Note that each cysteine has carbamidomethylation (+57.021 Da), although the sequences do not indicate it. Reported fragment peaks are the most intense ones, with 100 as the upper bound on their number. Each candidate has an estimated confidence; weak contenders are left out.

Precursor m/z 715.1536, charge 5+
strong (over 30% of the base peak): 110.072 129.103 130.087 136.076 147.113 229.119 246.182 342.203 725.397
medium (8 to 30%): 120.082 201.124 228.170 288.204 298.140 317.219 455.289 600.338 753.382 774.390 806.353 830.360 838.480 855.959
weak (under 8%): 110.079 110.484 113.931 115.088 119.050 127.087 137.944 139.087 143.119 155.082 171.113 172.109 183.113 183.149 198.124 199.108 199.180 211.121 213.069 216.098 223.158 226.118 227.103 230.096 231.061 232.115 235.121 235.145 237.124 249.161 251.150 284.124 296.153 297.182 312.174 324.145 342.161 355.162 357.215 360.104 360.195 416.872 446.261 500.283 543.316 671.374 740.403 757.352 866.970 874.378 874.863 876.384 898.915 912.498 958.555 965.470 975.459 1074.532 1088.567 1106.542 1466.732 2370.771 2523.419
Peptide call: LSDLYRWLQAQKDKM[Oxidation]FSQNDTRCAGPEAVK
Certainty: good
Alternatives: none close
PTMs: oxidation on M15
Chemical formula: C154H243N45O49S2
Monoisotopic mass: 3570.7348 Da
Mass error: -0.9 ppm
Intensity explained: 45%
From protein: Leucine-rich alpha-2-glycoprotein (LRG1, P02750)
Position in protein: 307-336
Observed mass: 3570.732 Da
Order not fixed by the main ion series: L1-S2, D3-C23
Assigned peaks:
120.082  imm F
129.103  y1-H2O
130.087  y1-NH3
136.076  imm Y
147.113  y1
183.113  b2-H2O
201.124  b2
226.118  internal-AGP
228.170  y2-H2O
246.182  y2
284.124  internal-GPE
298.140  b3-H2O
317.219  y3
355.162  internal-AGPE
446.261  y4
500.283  internal-QKDK
543.316  y5
600.338  y6
671.374  y7

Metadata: The biological source of the sample is Homo sapiens. Peptide fragmentation: HCD.